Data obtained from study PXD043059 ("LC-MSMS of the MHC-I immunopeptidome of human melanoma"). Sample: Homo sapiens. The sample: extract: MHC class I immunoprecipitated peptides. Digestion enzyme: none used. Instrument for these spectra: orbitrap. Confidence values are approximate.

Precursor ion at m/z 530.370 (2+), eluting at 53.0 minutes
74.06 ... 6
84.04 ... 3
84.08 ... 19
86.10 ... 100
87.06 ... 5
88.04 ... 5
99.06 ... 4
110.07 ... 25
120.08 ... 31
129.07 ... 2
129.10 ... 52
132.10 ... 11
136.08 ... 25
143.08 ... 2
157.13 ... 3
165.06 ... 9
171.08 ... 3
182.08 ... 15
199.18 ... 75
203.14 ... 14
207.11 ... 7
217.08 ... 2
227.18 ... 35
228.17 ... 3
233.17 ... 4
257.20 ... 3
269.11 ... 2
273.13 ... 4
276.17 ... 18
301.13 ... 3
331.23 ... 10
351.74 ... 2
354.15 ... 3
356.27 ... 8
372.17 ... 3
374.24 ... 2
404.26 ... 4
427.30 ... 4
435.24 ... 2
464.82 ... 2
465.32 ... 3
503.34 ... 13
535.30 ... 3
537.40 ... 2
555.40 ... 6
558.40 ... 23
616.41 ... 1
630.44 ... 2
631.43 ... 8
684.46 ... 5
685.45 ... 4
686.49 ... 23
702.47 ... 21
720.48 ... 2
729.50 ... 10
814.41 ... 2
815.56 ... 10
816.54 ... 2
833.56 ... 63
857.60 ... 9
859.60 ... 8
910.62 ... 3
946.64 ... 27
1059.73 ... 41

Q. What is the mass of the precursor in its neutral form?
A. From (m/z − 1.00728) × 2 we get 1058.725 Da.

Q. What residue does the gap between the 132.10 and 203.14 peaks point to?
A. The step is 71.04; alanine (A) has residue mass 71.04 and matches it.

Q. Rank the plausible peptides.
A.
  LLFKKVKAL | 0.99

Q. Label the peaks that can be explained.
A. 84.08 (imm. K-NH3), 86.10 (imm. L/I), 120.08 (imm. F), 132.10 (y1+), 199.18 (a2+), 203.14 (y2+), 227.18 (b2+), 228.17 (KV internal), 257.20 (KK internal), 276.17 (FK internal), 331.23 (y3+), 356.27 (KKV internal), 374.24 (b3+), 404.26 (FKK internal), 427.30 (KVKA internal), 464.82 (b8++), 503.34 (FKKV internal), 558.40 (y5+), 630.44 (b5+), 686.49 (y6+), 729.50 (b6+), 833.56 (y7+), 857.60 (b7+), 910.62 (b8-H2O+), 946.64 (y8+), 1059.73 (parent+)

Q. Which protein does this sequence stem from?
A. Long-chain-fatty-acid--CoA ligase 4 (ACSL4, O60488), residues 423 to 431.

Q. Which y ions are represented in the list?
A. y1, y2, y3, y5, y6, y7 and y8.

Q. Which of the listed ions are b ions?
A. b2, b3, b5, b6, b7 and b8.

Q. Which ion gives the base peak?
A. You are looking at imm. L/I at m/z 86.10, which corresponds to the immonium ion of leucine or isoleucine.